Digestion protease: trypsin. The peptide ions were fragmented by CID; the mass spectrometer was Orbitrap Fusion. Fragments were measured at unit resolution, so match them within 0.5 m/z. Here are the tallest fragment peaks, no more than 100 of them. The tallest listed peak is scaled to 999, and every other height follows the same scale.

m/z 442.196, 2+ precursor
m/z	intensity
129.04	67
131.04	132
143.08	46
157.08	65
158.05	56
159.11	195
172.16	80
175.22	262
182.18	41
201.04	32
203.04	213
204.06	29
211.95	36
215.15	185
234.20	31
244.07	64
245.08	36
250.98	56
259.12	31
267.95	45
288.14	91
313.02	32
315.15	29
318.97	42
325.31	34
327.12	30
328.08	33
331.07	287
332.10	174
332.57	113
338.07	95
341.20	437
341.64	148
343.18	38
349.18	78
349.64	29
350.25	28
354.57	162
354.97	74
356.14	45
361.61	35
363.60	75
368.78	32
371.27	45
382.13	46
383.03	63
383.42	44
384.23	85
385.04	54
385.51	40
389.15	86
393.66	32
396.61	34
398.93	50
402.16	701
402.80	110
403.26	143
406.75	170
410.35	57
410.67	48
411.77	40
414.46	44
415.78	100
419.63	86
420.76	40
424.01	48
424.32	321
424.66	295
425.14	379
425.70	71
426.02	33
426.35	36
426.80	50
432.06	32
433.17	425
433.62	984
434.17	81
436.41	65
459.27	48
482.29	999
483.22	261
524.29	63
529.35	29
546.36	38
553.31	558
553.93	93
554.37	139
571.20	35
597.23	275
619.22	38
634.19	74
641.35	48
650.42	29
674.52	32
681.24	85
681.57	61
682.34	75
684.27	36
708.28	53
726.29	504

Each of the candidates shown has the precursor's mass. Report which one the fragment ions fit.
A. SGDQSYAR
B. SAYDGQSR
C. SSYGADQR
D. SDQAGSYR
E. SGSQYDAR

Candidate D.

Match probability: 0.99
Annotated peaks: 157.08 is y1-H2O; 175.22 is y1; 203.04 is b2; 331.07 is b3; 338.07 is y2; 341.20 is y6++; 384.23 is b4-H2O; 402.16 is b4; 425.14 is y3; 433.62 is precursor-H2O++; 459.27 is b5; 482.29 is y4; 483.22 is y4 isotope; 553.31 is y5; 681.24 is y6